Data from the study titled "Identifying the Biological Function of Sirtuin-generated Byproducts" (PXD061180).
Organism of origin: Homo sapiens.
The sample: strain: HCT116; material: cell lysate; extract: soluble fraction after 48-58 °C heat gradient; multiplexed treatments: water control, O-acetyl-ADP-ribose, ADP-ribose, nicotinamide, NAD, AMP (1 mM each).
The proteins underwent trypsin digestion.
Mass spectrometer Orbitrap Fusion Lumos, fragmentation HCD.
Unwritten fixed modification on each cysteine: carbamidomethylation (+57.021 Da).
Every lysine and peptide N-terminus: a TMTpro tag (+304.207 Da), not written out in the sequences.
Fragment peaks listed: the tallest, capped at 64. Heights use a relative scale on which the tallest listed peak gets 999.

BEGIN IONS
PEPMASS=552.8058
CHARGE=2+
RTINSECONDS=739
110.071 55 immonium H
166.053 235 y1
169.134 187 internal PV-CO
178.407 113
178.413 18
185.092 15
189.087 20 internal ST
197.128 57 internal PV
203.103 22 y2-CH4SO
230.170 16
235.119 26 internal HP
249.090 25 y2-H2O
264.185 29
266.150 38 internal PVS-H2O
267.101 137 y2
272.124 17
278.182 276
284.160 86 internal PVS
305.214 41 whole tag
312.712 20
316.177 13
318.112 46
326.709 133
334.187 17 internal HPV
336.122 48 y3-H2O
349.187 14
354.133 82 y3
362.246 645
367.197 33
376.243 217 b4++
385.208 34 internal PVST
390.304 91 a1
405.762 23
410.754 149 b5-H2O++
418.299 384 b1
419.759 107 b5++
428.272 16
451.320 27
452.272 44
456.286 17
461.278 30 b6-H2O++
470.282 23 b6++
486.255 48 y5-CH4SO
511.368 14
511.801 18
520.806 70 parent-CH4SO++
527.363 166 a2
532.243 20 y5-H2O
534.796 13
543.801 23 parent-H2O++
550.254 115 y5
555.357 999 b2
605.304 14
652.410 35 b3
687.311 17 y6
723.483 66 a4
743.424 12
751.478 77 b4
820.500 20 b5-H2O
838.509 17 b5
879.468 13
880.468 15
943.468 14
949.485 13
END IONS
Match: IHPVSTM[Oxidation], very high
Modified residues: oxidation on M7
Molecular formula: C42[13C]7H82N10[15N]2O14S
Monoisotopic mass: 1103.5970 Da
Mass error: +0.1 ppm
Matched intensity: 70%
Protein match: L-lactate dehydrogenase B chain (LDHB, P07195)
Species: Homo sapiens
Observed mass: 1103.597 Da
Termini: one end was not made by the enzyme